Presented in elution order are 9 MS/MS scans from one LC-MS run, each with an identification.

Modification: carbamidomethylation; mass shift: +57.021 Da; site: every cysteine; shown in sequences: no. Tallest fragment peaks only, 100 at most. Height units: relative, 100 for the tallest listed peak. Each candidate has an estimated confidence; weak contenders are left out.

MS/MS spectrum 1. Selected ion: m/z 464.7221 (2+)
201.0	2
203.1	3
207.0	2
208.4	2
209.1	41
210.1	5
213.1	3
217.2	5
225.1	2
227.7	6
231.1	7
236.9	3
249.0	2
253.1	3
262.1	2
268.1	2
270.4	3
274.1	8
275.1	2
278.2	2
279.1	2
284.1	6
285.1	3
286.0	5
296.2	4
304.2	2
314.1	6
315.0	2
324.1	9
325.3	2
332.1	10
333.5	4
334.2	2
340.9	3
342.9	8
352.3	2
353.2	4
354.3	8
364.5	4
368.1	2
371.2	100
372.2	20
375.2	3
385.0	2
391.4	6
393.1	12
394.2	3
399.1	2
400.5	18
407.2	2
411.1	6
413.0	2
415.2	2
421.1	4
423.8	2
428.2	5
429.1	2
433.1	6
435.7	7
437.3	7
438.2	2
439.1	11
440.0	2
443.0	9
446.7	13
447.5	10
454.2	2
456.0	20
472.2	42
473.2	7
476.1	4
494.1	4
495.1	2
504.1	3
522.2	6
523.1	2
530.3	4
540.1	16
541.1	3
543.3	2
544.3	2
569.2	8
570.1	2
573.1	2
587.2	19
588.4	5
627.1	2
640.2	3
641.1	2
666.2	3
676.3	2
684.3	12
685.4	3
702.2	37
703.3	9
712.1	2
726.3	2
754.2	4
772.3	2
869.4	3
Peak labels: 274.1 y_2+ | 371.2 y_3+ | 472.2 y_4+ | 587.2 y_5+ | 702.2 y_6+ | 754.2 b_7+ | 454.2 y_4-H2O+ | 569.2 y_5-H2O+ | 684.3 y_6-H2O+ | 209.1 b_2-H2O+ | 324.1 b_3-H2O+ | 439.1 b_4-H2O+ | 540.1 b_5-H2O+ | 314.1 a_3+ | 372.2 y_3+ isotope | 440.0 b_4-H2O+ isotope | 473.2 y_4+ isotope | 541.1 b_5-H2O+ isotope | 570.1 y_5-H2O+ isotope | 588.4 y_5+ isotope | 685.4 y_6-H2O+ isotope | 703.3 y_6+ isotope
Top hit: EPDDTPVR [99%]
Mods: none; Monoisotopic mass: 927.4298 Da

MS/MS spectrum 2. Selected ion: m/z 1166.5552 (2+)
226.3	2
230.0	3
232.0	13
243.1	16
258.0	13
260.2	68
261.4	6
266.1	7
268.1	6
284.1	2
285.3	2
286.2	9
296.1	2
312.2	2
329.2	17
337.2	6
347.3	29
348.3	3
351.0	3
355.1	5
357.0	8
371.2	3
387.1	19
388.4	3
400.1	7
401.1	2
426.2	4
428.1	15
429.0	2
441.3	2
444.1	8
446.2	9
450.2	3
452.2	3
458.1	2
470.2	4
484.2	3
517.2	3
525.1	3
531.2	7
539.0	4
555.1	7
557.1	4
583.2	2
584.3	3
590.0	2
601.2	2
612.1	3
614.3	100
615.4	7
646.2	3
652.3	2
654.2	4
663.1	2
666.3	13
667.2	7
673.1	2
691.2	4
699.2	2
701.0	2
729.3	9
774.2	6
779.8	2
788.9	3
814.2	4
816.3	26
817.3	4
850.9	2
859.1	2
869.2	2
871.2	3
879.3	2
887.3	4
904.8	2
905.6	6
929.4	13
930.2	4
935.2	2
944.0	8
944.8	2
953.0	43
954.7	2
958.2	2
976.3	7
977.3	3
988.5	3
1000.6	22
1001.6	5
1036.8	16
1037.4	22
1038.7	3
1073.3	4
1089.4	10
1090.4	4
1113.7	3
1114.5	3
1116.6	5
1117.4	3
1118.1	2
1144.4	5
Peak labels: 260.2 y_2+ | 347.3 y_3+ | 446.2 y_4+ | 517.2 y_5+ | 614.3 y_6+ | 729.3 y_7+ | 816.3 y_8+ | 929.4 y_9+ | 1000.6 y_10+ | 1113.7 y_11+ | 953.0 y_18++ | 1037.4 y_20++ | 357.0 b_3+ | 428.1 b_4+ | 525.1 b_5+ | 814.2 b_7+ | 871.2 b_8+ | 243.1 y_2-NH3+ | 232.0 a_2+ | 329.2 a_3+ or y_3-H2O+ | 429.0 b_4+ isotope | 615.4 y_6+ isotope | 817.3 y_8+ isotope | 930.2 y_9+ isotope | 1001.6 y_10+ isotope
Top hit: VCPAPCEGSCTLAISDPAVSIK [98%]
Mods: only the fixed ones; Monoisotopic mass: 2331.0909 Da

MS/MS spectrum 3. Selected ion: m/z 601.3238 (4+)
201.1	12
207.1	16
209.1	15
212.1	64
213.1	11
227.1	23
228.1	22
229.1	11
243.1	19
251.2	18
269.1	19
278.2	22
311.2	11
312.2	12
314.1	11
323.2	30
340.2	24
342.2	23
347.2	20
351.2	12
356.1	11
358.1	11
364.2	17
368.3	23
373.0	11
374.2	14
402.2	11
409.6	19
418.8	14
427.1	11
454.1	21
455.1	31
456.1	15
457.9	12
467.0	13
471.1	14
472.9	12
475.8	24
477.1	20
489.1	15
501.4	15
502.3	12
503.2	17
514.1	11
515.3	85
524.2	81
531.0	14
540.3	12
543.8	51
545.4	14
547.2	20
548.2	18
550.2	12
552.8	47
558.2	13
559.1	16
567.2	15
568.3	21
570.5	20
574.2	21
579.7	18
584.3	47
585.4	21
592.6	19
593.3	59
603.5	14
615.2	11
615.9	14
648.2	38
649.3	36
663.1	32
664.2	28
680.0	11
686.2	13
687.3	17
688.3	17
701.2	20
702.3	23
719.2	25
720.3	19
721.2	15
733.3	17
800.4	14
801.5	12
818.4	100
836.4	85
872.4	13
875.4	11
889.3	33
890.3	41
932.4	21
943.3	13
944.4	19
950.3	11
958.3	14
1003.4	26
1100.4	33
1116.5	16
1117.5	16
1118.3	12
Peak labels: 347.2 y_3+ | 547.2 y_5+ | 648.2 y_6+ | 719.2 y_7+ | 818.4 y_8+ | 932.4 y_9+ | 663.1 b_5+ | 889.3 b_7+ | 615.2 b_10++ | 701.2 y_7-H2O+ or y_14++
Top hit: IRETYPELNIIAGNVATAEATR [99%]
Mods: none; Monoisotopic mass: 2401.2601 Da

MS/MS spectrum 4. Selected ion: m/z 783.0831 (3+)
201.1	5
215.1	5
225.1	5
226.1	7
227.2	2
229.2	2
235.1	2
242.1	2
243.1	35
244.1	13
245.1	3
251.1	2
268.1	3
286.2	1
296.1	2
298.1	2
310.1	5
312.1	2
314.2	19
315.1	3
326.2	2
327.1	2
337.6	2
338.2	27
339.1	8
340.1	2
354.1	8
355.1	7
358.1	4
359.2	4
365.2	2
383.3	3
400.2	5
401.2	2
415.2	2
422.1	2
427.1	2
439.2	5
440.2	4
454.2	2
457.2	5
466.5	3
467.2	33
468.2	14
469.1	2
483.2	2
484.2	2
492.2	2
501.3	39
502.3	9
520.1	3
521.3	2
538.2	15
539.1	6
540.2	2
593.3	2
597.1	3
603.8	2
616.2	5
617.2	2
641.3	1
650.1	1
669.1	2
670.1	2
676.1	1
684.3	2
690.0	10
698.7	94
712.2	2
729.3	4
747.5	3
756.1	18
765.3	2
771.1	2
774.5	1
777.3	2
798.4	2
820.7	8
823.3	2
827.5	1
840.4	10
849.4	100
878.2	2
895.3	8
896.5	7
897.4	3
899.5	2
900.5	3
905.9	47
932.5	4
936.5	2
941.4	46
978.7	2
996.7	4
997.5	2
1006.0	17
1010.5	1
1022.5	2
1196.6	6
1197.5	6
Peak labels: 400.2 y_3+ | 501.3 y_4+ | 616.2 y_5+ | 729.3 y_6+ | 899.5 y_8+ | 698.7 y_12++ | 756.1 y_13++ | 849.4 y_15++ | 905.9 y_16++ | 941.4 y_17++ | 1006.0 y_18++ | 225.1 b_2+ | 338.2 b_3+ | 467.2 b_4+ | 538.2 b_5+ | 383.3 y_3-NH3+ | 310.1 a_3+ | 401.2 y_3+ isotope | 468.2 b_4+ isotope | 502.3 y_4+ isotope | 539.1 b_5+ isotope | 617.2 y_5+ isotope
Top hit: [Gln->pyro-Glu]-QILEAIGEDPNREGLLDTPKR [99%]
Mods: cyclisation to pyroglutamate on the N-terminus; Monoisotopic mass: 2346.2179 Da

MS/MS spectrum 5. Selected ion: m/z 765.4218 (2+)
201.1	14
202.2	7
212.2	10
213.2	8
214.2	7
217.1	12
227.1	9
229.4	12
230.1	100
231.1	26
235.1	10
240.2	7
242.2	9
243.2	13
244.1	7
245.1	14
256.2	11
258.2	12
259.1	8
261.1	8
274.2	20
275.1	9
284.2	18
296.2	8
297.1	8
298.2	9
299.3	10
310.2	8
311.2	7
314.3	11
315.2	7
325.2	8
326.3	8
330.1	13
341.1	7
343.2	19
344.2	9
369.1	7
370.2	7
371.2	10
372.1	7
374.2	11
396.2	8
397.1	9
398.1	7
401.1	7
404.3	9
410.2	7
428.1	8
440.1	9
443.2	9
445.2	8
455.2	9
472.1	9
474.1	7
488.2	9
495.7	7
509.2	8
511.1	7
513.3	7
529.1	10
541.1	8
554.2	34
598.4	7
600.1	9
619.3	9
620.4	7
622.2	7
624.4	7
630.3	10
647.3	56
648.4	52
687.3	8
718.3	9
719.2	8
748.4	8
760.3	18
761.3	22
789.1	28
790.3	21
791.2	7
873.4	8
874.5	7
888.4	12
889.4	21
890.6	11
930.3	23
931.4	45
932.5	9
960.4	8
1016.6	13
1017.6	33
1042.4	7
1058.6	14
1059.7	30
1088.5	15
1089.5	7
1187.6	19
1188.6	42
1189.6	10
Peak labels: 274.2 y_2+ | 647.3 y_5+ | 760.3 y_6+ | 873.4 y_7+ | 930.3 y_8+ | 1058.6 y_9+ | 1187.6 y_10+ | 230.1 b_2+ | 343.2 b_3+ | 472.1 b_4+ | 600.1 b_5+ | 256.2 y_2-H2O+ | 630.3 y_5-NH3+ | 212.2 b_2-H2O+ | 325.2 b_3-H2O+ | 326.3 b_3-NH3+ | 455.2 b_4-NH3+
Top hit: TQIEQGLLPFEVR [99%]
Mods: none; Monoisotopic mass: 1528.8249 Da

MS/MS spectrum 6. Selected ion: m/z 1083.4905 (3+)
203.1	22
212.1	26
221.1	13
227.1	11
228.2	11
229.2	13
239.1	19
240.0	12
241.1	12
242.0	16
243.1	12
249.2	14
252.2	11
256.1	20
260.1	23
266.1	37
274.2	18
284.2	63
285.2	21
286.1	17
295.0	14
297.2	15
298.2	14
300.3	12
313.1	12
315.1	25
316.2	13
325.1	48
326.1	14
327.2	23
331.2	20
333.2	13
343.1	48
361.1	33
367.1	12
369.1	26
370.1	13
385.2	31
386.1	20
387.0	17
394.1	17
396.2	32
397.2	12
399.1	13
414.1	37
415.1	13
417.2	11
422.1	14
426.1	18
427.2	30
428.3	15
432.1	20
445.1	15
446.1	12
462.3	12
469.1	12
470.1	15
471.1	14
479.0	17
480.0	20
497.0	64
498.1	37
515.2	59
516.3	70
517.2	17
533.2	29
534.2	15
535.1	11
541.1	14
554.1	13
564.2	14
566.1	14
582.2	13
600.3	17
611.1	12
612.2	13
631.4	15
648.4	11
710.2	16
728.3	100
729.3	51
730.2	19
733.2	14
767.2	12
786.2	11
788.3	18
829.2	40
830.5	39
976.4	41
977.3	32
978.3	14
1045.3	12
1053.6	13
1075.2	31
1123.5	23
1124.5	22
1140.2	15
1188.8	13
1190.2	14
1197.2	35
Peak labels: 284.2 y_2+ | 385.2 y_3+ | 516.3 y_4+ | 728.3 y_6+ | 829.2 y_7+ | 976.4 y_8+ | 1123.5 y_9+ | 1053.6 y_17++ | 203.1 b_2+ | 260.1 b_3+ | 361.1 b_4+ | 432.1 b_5+ | 533.2 b_6+ | 266.1 y_2-H2O+ | 367.1 y_3-H2O+ | 242.0 b_3-H2O+ | 343.1 b_4-H2O+ | 414.1 b_5-H2O+ | 612.2 b_7-H2O+ | 415.1 b_5-H2O+ isotope | 517.2 y_4+ isotope | 977.3 y_8+ isotope
Top hit: SDGTATPVQNGDRSPFCSFTFFTPDMTHK [99%]
Mods: only the fixed ones; Monoisotopic mass: 3247.4339 Da

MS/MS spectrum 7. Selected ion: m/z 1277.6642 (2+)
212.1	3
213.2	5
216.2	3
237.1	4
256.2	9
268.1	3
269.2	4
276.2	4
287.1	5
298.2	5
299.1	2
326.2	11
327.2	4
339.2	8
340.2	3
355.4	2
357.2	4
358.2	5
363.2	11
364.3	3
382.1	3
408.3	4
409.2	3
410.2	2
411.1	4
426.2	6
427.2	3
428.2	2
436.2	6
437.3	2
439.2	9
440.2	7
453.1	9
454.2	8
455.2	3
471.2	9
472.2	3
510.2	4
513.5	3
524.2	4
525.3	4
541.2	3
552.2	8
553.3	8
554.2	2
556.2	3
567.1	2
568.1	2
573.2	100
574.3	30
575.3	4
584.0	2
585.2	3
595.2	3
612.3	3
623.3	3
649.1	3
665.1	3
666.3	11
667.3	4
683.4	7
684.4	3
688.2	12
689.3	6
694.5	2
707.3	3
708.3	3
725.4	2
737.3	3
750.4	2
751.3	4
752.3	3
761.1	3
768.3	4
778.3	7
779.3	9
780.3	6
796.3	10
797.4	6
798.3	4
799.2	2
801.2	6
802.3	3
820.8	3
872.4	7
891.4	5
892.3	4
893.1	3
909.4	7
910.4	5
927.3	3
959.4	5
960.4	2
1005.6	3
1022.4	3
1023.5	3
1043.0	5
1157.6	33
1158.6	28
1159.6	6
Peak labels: 276.2 y_2+ | 363.2 y_3+ | 573.2 y_5+ | 688.2 y_6+ | 801.2 y_7+ | 872.4 y_8+ | 959.4 y_9+ | 1157.6 y_11+ | 256.2 b_3+ | 357.2 b_4+ | 471.2 b_5+ | 568.1 b_6+ | 683.4 b_7+ | 796.3 b_8+ | 909.4 b_9+ | 1022.4 b_10+ | 339.2 b_4-H2O+ | 453.1 b_5-H2O+ | 666.3 b_7-NH3+ | 778.3 b_8-H2O+ | 779.3 b_8-NH3+ | 891.4 b_9-H2O+ | 1005.6 b_10-NH3+ | 768.3 a_8+ | 364.3 y_3+ isotope | 472.2 b_5+ isotope | 574.3 y_5+ isotope | 667.3 b_7-NH3+ isotope | 684.4 b_7+ isotope | 689.3 y_6+ isotope | 797.4 b_8+ isotope | 802.3 y_7+ isotope | 910.4 b_9+ isotope | 960.4 y_9+ isotope | 1158.6 y_11+ isotope
Top hit: ALATNPDILLMDEPTSALDPISTR [99%]
Mods: none; Monoisotopic mass: 2553.2996 Da

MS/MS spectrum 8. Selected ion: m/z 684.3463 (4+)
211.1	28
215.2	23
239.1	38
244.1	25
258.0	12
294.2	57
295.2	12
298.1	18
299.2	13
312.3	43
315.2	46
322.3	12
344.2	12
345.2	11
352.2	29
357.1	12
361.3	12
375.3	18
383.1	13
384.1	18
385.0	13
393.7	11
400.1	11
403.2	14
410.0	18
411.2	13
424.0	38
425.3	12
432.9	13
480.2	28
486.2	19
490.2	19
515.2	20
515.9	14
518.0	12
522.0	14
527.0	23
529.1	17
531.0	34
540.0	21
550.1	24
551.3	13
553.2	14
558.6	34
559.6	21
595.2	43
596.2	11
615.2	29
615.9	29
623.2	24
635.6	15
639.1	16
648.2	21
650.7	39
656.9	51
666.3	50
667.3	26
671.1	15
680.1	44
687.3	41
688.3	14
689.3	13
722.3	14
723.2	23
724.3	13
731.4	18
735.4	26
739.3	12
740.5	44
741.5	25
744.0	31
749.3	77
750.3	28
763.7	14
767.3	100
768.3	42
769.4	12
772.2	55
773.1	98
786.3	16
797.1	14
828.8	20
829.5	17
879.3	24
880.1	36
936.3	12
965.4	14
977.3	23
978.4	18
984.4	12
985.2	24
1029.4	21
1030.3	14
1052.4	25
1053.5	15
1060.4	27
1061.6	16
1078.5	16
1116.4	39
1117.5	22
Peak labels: 403.2 y_3+ | 687.3 y_5+ | 786.3 y_6+ | 1029.4 y_8+ | 1116.4 y_9+ | 744.0 y_12++ | 772.2 y_13++ | 828.8 y_14++ | 984.4 y_17++ | 656.9 y_17+++ | 239.1 b_2+ | 352.2 b_3+ | 480.2 b_4+ | 595.2 b_5+ | 298.1 b_5++ | 666.3 b_6+ | 767.3 b_7+ | 384.1 b_7++ | 1078.5 b_10+ | 540.0 b_10++ | 648.2 b_6-H2O+ | 749.3 b_7-H2O+ | 211.1 a_2+ | 667.3 b_6+ isotope | 688.3 y_5+ isotope | 768.3 b_7+ isotope | 1030.3 y_8+ isotope | 1117.5 y_9+ isotope
Top hit: THLQDATPLTLGQEISGWVHM[Oxidation]LDR [99%]
Mods: oxidation on M21; Monoisotopic mass: 2733.3544 Da

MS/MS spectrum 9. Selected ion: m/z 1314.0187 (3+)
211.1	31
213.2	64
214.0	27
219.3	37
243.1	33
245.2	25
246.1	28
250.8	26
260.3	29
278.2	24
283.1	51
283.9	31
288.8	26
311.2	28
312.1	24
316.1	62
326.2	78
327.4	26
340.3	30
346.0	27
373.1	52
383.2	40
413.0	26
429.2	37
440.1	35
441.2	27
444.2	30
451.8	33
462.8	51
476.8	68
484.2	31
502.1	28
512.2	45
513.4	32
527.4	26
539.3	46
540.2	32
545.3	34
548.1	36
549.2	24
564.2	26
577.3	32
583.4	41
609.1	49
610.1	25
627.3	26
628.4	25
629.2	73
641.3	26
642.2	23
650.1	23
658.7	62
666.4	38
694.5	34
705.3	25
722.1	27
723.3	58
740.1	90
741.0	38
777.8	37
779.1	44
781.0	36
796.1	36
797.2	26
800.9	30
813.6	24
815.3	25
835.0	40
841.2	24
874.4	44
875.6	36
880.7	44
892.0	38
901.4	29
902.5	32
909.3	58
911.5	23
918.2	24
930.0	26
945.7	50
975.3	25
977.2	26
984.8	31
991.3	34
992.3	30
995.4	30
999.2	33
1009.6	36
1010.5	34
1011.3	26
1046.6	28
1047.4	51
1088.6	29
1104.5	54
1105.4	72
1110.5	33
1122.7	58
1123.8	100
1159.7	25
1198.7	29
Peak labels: 260.3 y_2+ | 373.1 y_3+ | 444.2 y_4+ | 545.3 y_5+ | 874.4 y_8+ | 945.7 y_9+ | 1046.6 y_10+ | 1159.7 y_11+ | 213.2 b_2+ | 326.2 b_3+ | 539.3 b_5+ | 1009.6 b_10+ | 1122.7 b_11+
Top hit: VILVNSNPATIMTDEAFADEIYFEPLTAESLTAIIK [90%]
Mods: none; Monoisotopic mass: 3939.0115 Da

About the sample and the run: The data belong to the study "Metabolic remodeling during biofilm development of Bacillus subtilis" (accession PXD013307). The sample under study is from Bacillus subtilis subsp. subtilis NCIB 3610 = ATCC 6051 = DSM 10. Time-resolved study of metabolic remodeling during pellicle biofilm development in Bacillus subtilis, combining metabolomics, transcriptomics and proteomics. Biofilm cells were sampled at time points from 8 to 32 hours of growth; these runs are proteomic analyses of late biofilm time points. Experimental condition: strain: NCIB 3610; material: pellicle biofilm cells; time: 28 h. Protease: trypsin. Fragmentation type: HCD. Low-resolution MS/MS; allow 0.5 m/z on fragment masses.